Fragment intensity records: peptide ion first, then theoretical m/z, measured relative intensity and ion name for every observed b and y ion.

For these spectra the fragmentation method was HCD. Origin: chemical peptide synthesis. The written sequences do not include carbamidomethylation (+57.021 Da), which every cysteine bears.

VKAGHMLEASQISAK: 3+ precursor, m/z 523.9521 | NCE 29
<pre>
* "671.843","100" [y13^2+]
* "735.890","68" [y14^2+]
* "833.436","48" [y8]
* "704.394","37" [y7]
* "147.113","32" [y1]
* "633.357","23" [y6]
* "493.288","20" [b5]
* "946.520","20" [y9]
* "305.182","18" [y3]
* "607.814","18" [y11^2+]
* "624.329","13" [b6]
* "636.324","12" [y12^2+]
* "1077.561","12" [y10]
* "228.171","10" [b2]
* "369.210","10" [b7^2+]
* "418.266","10" [y4]
* "576.795","10" [b11^2+]
* "218.150","8" [y2]
* "312.668","8" [b6^2+]
* "433.731","8" [b8^2+]
* "469.250","7" [b9^2+]
* "866.455","5" [b8]
* "299.208","3" [b3]
</pre>

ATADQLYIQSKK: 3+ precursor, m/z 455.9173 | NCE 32
<pre>
* "766.446","100" [y6]
* "603.382","77" [y5]
* "173.092","58" [b2]
* "490.298","50" [y4]
* "879.530","50" [y7]
* "362.240","41" [y3]
* "597.330","38" [y10^2+]
* "561.811","30" [y9^2+]
* "147.113","17" [y1]
* "275.208","16" [y2]
* "647.854","12" [y11^2+]
* "504.298","11" [y8^2+]
* "1122.615","10" [y9]
* "1007.588","9" [y8]
* "383.727","7" [y6^2+]
* "487.215","6" [b5]
* "302.195","5" [y5^2+]
* "440.269","5" [y7^2+]
* "600.299","5" [b6]
* "359.156","4" [b4]
* "763.362","2" [b7]
</pre>

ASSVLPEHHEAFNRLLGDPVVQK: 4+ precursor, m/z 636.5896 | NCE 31
<pre>
* "696.032","100" [y18^3+]
* "733.727","43" [y19^3+]
* "570.361","40" [y5]
* "795.761","18" [y21^3+]
* "1043.545","18" [y18^2+]
* "620.667","17" [y16^3+]
* "159.076","16" [b2]
* "861.968","14" [y15^2+]
* "147.113","12" [y1]
* "275.171","11" [y2]
* "793.438","11" [y14^2+]
* "374.240","10" [y3]
* "930.497","7" [y16^2+]
* "766.750","6" [y20^3+]
* "345.177","5" [b4]
* "728.917","5" [y13^2+]
* "824.771","5" [y22^3+]
* "574.981","3" [y15^3+]
* "663.682","3" [y17^3+]
* "691.017","3" [b19^3+]
* "995.019","3" [y17^2+]
* "246.108","2" [b3]
* "458.261","2" [b5]
* "684.356","2" [b7]
* "710.336","2" [b13^2+]
* "987.495","2" [b18^2+]
* "1036.021","2" [b19^2+]
* "1100.087","2" [y19^2+]
* "855.493","1" [y8]
</pre>

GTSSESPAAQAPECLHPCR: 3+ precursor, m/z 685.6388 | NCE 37
<pre>
* "1068.471","100" [y8]
* "432.202","71" [y3]
* "1139.508","37" [y9]
* "534.739","30" [y8^2+]
* "570.258","22" [y9^2+]
* "569.261","21" [y4]
* "842.376","16" [y6]
* "1267.567","15" [y10]
* "159.076","13" [b2]
* "175.119","12" [y1]
* "753.851","12" [y13^2+]
* "971.419","10" [y7]
* "682.345","9" [y5]
* "1338.604","8" [y11]
* "1409.641","6" [y12]
* "669.806","5" [y11^2+]
* "705.324","5" [y12^2+]
* "797.367","4" [y14^2+]
* "246.108","2" [b3]
* "421.692","2" [y6^2+]
* "1506.694","2" [y13]
</pre>

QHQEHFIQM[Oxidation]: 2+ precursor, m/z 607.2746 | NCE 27
<pre>
* "166.053","100" [y1]
* "294.112","80" [y2]
* "920.437","42" [b7]
* "524.752","28" [b8^2+]
* "807.353","26" [b6]
* "460.722","24" [b7^2+]
* "948.424","23" [y7]
* "407.196","21" [y3]
* "1048.496","20" [b8]
* "543.245","18" [y8^2+]
* "266.125","14" [b2]
* "554.264","14" [y4]
* "691.323","13" [y5]
* "660.285","12" [b5]
* "820.366","11" [y6]
* "404.180","10" [b6^2+]
* "394.183","6" [b3]
* "523.226","4" [b4]
* "1085.483","3" [y8]
* "330.646","2" [b5^2+]
* "474.716","2" [y7^2+]
</pre>

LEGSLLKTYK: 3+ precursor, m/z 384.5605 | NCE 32
<pre>
* "652.403","100" [y5]
* "539.319","86" [y4]
* "411.224","81" [y3]
* "147.113","68" [y1]
* "310.176","51" [y2]
* "455.274","29" [y8^2+]
* "765.487","26" [y6]
* "426.763","25" [y7^2+]
* "243.134","18" [b2]
* "383.247","18" [y6^2+]
* "852.519","11" [y7]
* "909.540","11" [y8]
* "519.795","9" [y9^2+]
* "371.229","8" [b7^2+]
* "326.705","7" [y5^2+]
* "387.187","6" [b4]
* "500.271","3" [b5]
</pre>

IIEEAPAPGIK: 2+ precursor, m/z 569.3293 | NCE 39
<pre>
* "414.271","100" [y4]
* "582.361","33" [y6]
* "911.483","18" [y9]
* "227.175","15" [b2]
* "653.398","14" [y7]
* "782.441","10" [y8]
* "485.308","7" [y5]
* "147.113","6" [y1]
* "317.218","6" [y3]
* "260.197","5" [y2]
* "291.684","4" [y6^2+]
* "1024.567","1" [y10]
</pre>

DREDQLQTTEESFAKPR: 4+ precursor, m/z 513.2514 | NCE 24
<pre>
* "583.296","100" [y10^2+]
* "644.263","64" [b5]
* "647.325","48" [y11^2+]
* "532.772","30" [y9^2+]
* "757.348","20" [b6]
* "379.177","12" [b6^2+]
* "482.248","11" [y8^2+]
* "322.635","10" [b5^2+]
* "703.867","8" [y12^2+]
* "516.205","7" [b4]
* "443.207","5" [b7^2+]
* "493.731","5" [b8^2+]
* "885.406","5" [b7]
* "272.172","4" [y2]
* "417.727","4" [y7^2+]
* "469.581","4" [y12^3+]
* "355.517","3" [y9^3+]
* "389.200","3" [y10^3+]
* "431.886","3" [y11^3+]
* "353.206","2" [y6^2+]
* "471.304","2" [y4]
* "618.372","2" [y5]
* "645.657","2" [y16^3+]
* "834.447","2" [y7]
* "963.489","2" [y8]
</pre>

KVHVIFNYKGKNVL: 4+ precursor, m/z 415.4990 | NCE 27
<pre>
* "411.248","100" [y7^2+]
* "132.102","80" [y1]
* "541.803","37" [y9^2+]
* "598.345","23" [y10^2+]
* "530.330","19" [y5]
* "365.230","18" [b3]
* "231.170","10" [y2]
* "464.298","10" [b4]
* "510.965","10" [y13^3+]
* "399.233","9" [y10^3+]
* "821.488","9" [y7]
* "477.942","7" [y12^3+]
* "647.880","6" [y11^2+]
* "658.425","6" [y6]
* "468.269","5" [y8^2+]
* "419.750","4" [b7^2+]
* "577.382","3" [b5]
* "838.493","3" [b7]
* "183.118","2" [b3^2+]
* "232.653","2" [b4^2+]
* "289.195","2" [b5^2+]
* "362.729","2" [b6^2+]
* "476.942","2" [b12^3+]
* "509.965","2" [b13^3+]
* "657.888","2" [b11^2+]
* "935.531","2" [y8]
* "228.171","1" [b2]
* "329.716","1" [y6^2+]
</pre>